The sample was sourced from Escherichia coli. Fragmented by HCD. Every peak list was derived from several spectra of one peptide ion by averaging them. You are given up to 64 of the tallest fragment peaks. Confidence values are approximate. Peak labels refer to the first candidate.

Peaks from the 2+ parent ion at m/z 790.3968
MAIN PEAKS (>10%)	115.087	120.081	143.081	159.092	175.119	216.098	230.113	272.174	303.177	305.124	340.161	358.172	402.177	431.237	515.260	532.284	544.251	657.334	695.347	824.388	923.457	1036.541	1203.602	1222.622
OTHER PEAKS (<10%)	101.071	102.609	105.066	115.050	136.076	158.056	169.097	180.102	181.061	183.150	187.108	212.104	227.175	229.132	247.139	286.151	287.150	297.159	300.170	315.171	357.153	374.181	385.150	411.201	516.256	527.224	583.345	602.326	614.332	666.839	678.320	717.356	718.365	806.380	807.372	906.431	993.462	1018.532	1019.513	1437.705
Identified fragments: y7 at 923.457 | y6 at 824.388 | y8 at 1036.541 | b4 at 544.251 | b3 at 358.172 | b1 at 143.081 | y5 at 695.347 | y9 at 1222.622 | SQ internal at 216.098 | a1 at 115.087 | y4 at 532.284 | b3-H2O at 340.161 | SQW internal at 402.177 | y1 at 175.119 | y3 at 431.237 | W immonium at 159.092 | b5 at 657.334 | b2 at 230.113 | y2 at 303.177 | y4-NH3 at 515.260 | WL-CO internal at 272.174 | a4 at 516.256 | WL internal at 300.170 | y11 at 1437.705 | b4-NH3 at 527.224 | y6-H2O at 806.380 | y10-H2O++ at 666.839 | b2-H2O at 212.104 | Y immonium at 136.076 | Q immonium at 101.071 | y7-NH3 at 906.431 | y2-NH3 at 286.151 | y8-H2O at 1018.532 | y6-H2O iso1 at 807.372 | y5-NH3 at 678.320 | y8-NH3 at 1019.513
Sequences that fit:
1. [Carbamyl]-VSQWLVEYTQQR (99%)
Modified residues: carbamylation on the N-terminus; Molecular formula: C70H106N20O22; Calculated mass: 1578.7791 Da; Explained intensity: 84%; Species: Escherichia coli; Stretches of unproven order: none